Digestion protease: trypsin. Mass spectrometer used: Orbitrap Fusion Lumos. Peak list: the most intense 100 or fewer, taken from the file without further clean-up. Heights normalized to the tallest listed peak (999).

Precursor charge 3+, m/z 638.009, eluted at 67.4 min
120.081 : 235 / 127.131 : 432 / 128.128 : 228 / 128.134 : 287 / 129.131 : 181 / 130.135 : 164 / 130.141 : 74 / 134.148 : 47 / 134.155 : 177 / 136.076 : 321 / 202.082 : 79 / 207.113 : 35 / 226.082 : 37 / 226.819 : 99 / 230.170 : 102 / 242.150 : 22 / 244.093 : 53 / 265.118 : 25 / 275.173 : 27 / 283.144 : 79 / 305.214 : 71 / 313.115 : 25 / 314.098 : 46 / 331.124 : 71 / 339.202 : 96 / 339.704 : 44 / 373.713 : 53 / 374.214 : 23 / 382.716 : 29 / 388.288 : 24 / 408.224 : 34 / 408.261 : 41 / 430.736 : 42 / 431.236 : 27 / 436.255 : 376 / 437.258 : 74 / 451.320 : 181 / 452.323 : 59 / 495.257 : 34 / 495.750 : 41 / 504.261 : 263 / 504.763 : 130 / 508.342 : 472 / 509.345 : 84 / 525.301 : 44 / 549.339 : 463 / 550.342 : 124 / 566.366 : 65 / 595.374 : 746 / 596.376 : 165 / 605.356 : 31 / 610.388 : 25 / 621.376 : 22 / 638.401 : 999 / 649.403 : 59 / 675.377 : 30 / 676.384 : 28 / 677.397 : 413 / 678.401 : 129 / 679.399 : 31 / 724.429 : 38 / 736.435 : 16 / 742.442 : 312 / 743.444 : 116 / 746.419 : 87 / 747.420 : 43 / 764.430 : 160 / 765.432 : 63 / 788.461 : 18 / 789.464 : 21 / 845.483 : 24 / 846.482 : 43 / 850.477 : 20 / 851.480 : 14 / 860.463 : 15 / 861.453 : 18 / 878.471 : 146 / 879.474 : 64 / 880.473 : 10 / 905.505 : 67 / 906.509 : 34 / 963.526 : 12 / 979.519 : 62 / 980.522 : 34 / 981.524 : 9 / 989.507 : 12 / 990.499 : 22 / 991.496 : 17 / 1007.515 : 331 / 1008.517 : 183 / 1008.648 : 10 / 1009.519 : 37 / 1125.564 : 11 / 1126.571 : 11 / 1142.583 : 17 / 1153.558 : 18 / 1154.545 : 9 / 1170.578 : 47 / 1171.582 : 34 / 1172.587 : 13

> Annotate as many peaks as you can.
* 451.32 = y1 +K(+304.21)
* 508.34 = y2 +G
* 595.37 = y3 +S
* 742.44 = y4 +F
* 905.51 = y5 +Y
* 436.26 = b1 +(+304.21)-M
* 549.34 = b2 +L
* 677.40 = b3 +Q
* 764.43 = b4 +S
* 878.47 = b5 +N
* 1007.52 = b6 +E
* 1170.58 = b7 +Y
* 724.43 = y4-18
* 746.42 = b4-18
* 860.46 = b5-18
* 861.45 = b5-17
* 989.51 = b6-18
* 1153.56 = b7-17
* 408.26 = a1
* 649.40 = a3
* 736.44 = a4
* 850.48 = a5
* 979.52 = a6
* 1142.58 = a7
* 202.08 = int. SN
* 226.08 = int. NE-18
* 242.15 = int. LQ
* 244.09 = int. NE
* 313.12 = int. SNE-18
* 331.12 = int. SNE
* 120.08 = imm F
* 136.08 = imm Y
* 305.21 = whole tag
* 127.13 = reporter
* 128.13 = reporter
* 128.13 = reporter
* 129.13 = reporter
* 130.14 = reporter
* 130.14 = reporter
* 134.15 = reporter
* 134.16 = reporter
* 437.26 = b1 isotope
* 452.32 = y1 isotope
* 509.35 = y2 isotope
* 550.34 = b2 isotope
* 596.38 = y3 isotope
* 678.40 = b3 isotope
* 679.40 = b3 2nd isotope
* 743.44 = y4 isotope
* 747.42 = b4-18 isotope
* 765.43 = b4 isotope
* 851.48 = a5 isotope
* 879.47 = b5 isotope
* 880.47 = b5 2nd isotope
* 906.51 = y5 isotope
* 980.52 = a6 isotope
* 981.52 = a6 2nd isotope
* 1008.52 = b6 isotope
* 1009.52 = b6 2nd isotope
* 1171.58 = b7 isotope
* 1172.59 = b7 2nd isotope

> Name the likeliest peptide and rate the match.
(+304.21)-MLQSNEYFSGK(+304.21) - firm

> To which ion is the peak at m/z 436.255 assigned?
That peak, m/z 436.255, is b1: the first residue (M), charge 1+.

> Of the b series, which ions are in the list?
b1, b2, b3, b4, b5, b6 and b7.